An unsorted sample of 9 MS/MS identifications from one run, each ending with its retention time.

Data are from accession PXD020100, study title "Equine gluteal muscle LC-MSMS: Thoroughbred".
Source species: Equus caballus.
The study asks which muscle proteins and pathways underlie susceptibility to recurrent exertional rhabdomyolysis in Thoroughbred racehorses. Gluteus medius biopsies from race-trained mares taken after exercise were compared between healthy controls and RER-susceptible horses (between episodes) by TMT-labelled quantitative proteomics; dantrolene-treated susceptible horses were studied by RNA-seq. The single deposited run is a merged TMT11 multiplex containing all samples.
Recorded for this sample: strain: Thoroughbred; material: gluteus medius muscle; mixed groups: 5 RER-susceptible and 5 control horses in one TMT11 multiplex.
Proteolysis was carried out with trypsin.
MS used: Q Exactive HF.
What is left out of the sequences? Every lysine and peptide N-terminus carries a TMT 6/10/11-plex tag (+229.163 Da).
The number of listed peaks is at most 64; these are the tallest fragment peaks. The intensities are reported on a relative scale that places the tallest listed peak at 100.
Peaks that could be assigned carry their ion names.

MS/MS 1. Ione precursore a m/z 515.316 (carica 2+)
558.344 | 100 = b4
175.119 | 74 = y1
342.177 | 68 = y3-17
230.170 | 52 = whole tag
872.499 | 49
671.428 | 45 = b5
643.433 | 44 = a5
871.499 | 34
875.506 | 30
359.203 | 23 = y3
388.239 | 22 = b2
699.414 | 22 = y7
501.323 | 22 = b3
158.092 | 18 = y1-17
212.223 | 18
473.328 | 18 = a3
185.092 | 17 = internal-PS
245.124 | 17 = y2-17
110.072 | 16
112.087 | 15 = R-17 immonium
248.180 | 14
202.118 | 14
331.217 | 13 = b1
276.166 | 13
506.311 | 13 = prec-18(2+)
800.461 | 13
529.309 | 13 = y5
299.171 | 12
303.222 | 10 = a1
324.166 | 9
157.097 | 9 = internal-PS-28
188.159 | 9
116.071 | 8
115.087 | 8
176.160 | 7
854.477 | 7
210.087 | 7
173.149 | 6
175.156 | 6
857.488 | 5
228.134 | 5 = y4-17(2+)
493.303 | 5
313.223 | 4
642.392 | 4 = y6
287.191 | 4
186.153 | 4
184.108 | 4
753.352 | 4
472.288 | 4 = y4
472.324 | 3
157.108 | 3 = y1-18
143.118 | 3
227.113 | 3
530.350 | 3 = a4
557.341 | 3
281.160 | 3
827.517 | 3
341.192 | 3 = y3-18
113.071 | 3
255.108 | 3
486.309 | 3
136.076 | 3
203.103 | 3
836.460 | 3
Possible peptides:
#1 TGIGLPSR (0.99)
Eluted at 52.5 min

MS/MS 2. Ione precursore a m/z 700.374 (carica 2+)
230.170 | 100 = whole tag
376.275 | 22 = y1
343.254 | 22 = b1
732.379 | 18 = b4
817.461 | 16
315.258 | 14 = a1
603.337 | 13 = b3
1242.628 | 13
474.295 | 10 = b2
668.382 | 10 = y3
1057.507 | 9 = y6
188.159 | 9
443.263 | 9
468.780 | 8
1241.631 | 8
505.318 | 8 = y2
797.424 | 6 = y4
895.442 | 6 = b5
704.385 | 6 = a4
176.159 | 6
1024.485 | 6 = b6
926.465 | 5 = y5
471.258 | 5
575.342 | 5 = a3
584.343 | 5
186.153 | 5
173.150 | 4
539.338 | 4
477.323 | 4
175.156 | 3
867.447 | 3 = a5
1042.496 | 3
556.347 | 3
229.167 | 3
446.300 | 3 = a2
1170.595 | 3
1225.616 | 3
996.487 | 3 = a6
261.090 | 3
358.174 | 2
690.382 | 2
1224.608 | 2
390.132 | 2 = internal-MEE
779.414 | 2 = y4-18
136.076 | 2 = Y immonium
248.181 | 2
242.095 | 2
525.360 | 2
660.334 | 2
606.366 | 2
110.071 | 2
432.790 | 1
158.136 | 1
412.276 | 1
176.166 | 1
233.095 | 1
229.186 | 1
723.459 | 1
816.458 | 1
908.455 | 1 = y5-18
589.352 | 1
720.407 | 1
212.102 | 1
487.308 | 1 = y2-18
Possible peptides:
#1 LMEEYEK (0.99)
Eluted at 65.4 min

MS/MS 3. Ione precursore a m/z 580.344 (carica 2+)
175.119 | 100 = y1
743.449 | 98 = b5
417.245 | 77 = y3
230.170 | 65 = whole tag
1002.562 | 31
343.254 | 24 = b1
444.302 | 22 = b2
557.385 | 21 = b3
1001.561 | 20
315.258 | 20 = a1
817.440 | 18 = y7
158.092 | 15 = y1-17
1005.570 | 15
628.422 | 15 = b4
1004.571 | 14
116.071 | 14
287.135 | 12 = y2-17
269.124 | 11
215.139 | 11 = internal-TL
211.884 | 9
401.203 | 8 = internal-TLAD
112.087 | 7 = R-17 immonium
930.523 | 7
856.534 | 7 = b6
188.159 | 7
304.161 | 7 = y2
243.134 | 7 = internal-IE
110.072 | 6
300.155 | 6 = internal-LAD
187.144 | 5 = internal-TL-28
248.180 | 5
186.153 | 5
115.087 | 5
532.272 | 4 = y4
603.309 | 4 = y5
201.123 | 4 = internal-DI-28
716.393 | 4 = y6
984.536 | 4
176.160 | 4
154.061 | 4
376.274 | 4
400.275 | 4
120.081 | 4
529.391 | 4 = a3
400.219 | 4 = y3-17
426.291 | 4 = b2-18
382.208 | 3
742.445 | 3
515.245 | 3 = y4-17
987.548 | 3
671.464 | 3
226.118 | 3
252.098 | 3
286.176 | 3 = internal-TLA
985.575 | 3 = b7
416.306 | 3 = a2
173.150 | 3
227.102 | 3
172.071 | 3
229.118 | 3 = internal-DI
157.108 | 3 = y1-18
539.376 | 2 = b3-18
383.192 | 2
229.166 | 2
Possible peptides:
#1 LTLADIER (0.99)
Eluted at 76.5 min

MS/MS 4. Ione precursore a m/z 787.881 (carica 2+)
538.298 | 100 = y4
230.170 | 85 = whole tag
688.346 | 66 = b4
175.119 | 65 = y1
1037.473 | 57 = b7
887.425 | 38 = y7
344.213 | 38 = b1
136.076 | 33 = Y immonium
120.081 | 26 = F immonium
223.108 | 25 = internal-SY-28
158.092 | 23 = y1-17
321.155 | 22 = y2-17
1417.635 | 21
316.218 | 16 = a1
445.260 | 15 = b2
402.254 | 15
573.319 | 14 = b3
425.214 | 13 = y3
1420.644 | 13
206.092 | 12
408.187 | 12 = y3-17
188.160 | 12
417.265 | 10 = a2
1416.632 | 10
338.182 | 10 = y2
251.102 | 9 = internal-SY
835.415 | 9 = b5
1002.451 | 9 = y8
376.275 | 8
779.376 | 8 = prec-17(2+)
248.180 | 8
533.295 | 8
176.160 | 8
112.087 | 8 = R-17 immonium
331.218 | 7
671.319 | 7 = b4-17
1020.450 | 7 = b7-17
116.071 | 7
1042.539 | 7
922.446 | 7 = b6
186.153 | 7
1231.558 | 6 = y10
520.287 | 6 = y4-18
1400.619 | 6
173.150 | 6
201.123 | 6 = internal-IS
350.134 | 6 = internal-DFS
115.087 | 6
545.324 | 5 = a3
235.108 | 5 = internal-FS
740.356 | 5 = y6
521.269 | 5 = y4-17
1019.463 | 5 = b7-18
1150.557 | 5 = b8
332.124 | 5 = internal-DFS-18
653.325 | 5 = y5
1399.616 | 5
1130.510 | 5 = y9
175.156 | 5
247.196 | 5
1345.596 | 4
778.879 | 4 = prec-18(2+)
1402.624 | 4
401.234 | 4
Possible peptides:
#1 NTQDFSDISYR (0.99)
Eluted at 62.0 min

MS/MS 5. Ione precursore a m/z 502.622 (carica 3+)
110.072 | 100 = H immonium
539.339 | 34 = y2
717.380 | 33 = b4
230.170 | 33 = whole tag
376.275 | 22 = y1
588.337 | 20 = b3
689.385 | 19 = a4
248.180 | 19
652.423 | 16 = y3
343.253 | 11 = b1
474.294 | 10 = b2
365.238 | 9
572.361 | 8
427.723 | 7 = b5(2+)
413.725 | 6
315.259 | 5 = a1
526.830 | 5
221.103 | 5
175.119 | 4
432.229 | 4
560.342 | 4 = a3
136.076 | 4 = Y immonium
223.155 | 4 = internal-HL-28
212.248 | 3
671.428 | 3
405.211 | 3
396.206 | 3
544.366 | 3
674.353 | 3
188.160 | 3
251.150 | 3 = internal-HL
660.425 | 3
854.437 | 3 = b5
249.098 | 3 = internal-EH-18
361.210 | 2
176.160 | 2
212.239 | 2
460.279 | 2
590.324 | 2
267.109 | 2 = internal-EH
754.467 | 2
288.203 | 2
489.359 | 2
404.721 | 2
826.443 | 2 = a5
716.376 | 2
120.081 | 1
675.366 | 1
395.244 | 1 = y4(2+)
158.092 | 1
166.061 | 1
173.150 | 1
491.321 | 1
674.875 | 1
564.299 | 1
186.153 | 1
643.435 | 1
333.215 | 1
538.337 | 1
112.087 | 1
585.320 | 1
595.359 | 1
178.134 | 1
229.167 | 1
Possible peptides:
#1 IMNEHLYK (0.99)
Eluted at 55.9 min

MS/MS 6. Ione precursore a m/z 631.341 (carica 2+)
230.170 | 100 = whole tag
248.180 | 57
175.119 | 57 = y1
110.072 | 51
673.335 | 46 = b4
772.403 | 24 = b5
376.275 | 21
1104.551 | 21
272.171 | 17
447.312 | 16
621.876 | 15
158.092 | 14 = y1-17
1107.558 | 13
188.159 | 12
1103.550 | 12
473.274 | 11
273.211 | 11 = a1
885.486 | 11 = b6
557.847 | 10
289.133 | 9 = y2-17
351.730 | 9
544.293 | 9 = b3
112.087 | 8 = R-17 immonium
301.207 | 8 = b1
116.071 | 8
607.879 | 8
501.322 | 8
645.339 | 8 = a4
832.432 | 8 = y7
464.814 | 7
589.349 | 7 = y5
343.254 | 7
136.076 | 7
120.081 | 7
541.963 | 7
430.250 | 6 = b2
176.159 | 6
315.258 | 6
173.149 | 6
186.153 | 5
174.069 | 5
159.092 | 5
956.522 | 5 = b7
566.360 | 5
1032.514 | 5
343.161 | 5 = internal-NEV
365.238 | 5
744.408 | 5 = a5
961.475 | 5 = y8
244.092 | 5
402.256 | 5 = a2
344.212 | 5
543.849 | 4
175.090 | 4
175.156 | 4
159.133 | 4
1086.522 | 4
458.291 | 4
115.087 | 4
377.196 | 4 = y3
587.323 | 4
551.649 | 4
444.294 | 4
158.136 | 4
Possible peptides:
#1 AENEVLAMR (0.99)
Eluted at 57.3 min

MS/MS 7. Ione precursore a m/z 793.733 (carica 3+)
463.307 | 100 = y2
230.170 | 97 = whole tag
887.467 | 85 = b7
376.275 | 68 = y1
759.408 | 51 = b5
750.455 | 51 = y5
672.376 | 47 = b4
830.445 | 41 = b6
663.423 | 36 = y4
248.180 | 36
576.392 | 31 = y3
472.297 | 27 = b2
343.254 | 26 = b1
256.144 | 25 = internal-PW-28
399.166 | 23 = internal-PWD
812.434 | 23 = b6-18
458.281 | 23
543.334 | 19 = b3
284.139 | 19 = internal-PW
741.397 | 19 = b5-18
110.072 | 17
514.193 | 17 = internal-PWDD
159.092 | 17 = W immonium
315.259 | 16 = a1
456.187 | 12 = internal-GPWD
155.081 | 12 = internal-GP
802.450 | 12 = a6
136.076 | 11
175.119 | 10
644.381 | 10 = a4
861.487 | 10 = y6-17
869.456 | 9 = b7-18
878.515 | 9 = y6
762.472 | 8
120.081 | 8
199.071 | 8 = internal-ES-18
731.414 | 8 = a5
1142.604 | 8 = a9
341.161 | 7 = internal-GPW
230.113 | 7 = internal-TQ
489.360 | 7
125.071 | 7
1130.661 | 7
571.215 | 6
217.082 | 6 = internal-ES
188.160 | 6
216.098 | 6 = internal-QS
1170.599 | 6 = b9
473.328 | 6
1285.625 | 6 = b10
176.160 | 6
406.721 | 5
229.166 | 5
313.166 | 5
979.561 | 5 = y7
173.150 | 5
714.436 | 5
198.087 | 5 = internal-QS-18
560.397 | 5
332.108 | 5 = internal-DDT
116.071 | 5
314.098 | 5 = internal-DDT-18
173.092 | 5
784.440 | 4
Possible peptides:
#1 IEAESAGPWDDTQSSLSK (0.99)
Eluted at 82.8 min

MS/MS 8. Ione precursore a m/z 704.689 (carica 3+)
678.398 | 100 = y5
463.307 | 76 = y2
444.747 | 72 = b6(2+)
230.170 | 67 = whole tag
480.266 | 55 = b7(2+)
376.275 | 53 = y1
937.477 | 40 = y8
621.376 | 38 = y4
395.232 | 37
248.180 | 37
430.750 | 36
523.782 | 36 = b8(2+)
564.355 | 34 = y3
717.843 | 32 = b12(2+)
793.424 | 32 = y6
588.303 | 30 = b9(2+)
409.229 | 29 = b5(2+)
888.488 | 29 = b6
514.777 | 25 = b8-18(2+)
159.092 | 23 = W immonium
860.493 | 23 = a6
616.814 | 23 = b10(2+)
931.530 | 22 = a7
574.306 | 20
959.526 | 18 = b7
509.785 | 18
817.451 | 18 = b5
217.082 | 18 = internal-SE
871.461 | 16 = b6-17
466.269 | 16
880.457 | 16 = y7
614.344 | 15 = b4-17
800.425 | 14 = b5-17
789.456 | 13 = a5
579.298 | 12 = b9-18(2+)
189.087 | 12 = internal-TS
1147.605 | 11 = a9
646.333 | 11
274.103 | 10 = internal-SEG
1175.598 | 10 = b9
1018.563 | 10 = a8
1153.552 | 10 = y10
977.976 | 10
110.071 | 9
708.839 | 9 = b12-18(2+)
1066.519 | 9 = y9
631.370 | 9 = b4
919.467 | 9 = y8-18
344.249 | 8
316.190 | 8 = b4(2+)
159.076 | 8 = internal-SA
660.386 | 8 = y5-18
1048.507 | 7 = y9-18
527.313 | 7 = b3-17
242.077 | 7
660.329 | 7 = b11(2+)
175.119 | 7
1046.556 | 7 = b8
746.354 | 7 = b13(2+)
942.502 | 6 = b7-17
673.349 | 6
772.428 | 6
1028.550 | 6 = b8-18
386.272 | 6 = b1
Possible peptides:
#1 RSASWAASEGSDGGTSK (0.99)
Eluted at 38.6 min

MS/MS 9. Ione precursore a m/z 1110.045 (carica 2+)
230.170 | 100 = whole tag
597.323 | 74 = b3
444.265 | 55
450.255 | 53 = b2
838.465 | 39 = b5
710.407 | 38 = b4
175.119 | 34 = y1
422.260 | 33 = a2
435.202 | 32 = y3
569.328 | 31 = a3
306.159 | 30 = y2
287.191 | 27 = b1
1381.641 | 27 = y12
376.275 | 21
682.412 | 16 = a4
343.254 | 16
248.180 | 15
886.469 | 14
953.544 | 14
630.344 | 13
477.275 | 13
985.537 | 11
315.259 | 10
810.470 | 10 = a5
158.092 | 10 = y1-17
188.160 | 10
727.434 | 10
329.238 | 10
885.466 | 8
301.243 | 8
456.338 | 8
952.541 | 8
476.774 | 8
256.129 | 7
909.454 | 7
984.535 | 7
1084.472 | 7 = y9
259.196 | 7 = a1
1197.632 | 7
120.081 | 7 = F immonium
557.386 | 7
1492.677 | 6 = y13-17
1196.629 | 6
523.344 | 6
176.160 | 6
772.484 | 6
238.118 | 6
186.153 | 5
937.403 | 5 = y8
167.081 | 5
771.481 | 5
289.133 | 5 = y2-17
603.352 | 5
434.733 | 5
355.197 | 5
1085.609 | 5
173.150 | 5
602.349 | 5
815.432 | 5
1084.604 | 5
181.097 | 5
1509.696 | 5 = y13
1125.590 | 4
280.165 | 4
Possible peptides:
#1 GYFIQPTVFSNVSDEMR (0.99)
Eluted at 101.1 min